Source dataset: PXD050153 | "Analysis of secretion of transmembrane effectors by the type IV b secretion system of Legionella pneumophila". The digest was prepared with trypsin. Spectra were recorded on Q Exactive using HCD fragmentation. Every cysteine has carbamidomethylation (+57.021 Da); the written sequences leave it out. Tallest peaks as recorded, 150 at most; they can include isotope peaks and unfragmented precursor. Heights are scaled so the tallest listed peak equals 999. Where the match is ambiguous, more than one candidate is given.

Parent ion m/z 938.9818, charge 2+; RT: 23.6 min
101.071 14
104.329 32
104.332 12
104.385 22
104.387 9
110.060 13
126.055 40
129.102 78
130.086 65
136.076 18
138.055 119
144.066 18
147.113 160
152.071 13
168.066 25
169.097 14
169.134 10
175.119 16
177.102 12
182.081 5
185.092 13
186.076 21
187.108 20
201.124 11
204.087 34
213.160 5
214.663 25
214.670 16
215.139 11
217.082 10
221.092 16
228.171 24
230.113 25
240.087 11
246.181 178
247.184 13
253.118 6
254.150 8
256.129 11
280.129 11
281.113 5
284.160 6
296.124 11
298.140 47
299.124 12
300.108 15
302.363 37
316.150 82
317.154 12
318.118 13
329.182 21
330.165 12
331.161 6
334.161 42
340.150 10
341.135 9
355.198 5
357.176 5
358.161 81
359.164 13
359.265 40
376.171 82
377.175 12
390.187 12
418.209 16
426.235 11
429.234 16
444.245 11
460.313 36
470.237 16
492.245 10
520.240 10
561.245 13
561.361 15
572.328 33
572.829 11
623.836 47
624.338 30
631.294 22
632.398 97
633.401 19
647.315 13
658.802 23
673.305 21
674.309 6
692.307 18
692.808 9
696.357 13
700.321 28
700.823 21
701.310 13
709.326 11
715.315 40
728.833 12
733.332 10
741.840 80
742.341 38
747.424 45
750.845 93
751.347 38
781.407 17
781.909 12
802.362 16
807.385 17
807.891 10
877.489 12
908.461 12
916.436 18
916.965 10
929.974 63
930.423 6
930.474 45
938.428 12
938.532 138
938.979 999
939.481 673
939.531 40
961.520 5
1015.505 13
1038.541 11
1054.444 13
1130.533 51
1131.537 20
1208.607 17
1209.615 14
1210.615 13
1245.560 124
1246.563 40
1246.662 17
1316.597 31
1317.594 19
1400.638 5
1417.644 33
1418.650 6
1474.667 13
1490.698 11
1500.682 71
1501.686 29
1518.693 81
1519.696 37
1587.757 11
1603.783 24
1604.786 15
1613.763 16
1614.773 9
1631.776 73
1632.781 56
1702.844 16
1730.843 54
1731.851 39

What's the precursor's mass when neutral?
That works out to 1875.949 Da: (m/z − 1.00728) × 2.

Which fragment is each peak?
y1+ 147.113
y2+ 246.181
y3+ 359.265
y4+ 460.313
y5+ 561.361
y6+ 632.398
y7+ 747.424
y9+ 961.520
y11+ 1246.662
y11++ 623.836
y14++ 781.407
b2+ 187.108
b3+ 316.150
b4+ 429.234
b6+ 631.294
b8+ 916.436
b9+ 1015.505
b10+ 1130.533
b11+ 1245.560
b12+ 1316.597
b12++ 658.802
b13+ 1417.644
b13++ 709.326
b14+ 1518.693
b15+ 1631.776
b16+ 1730.843
y1-H2O+ 129.102
y1-NH3+ 130.086
y2-H2O+ 228.171
b2-H2O+ 169.097
b3-H2O+ 298.140
b13-H2O++ 700.321
b14-H2O+ 1500.682
b14-H2O++ 750.845
b15-H2O+ 1613.763
b15-H2O++ 807.385
a14+ 1490.698
a15+ 1603.783
a16+ 1702.844
precursor-H2O++ 929.974
precursor++ 938.979
internal-LS 201.124
internal-IV 213.160
internal-TI 215.139
internal-SE 217.082
internal-SEL 330.165
y2+ iso1 247.184
b3+ iso1 317.154
y11++ iso1 624.338
y6+ iso1 633.401
b13-H2O++ iso1 700.823
b14-H2O++ iso1 751.347
y14++ iso1 781.909
b15-H2O++ iso1 807.891
precursor-H2O++ iso1 930.474
precursor++ iso1 939.481
b10+ iso1 1131.537
b11+ iso1 1246.563
b12+ iso1 1317.594
b13+ iso1 1418.650
b14-H2O+ iso1 1501.686
b14+ iso1 1519.696
a15+ iso1 1604.786
b15-H2O+ iso1 1614.773
b15+ iso1 1632.781
b16+ iso1 1731.851

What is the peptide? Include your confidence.
VSELSDERVDDATTIVK
Probability: 99%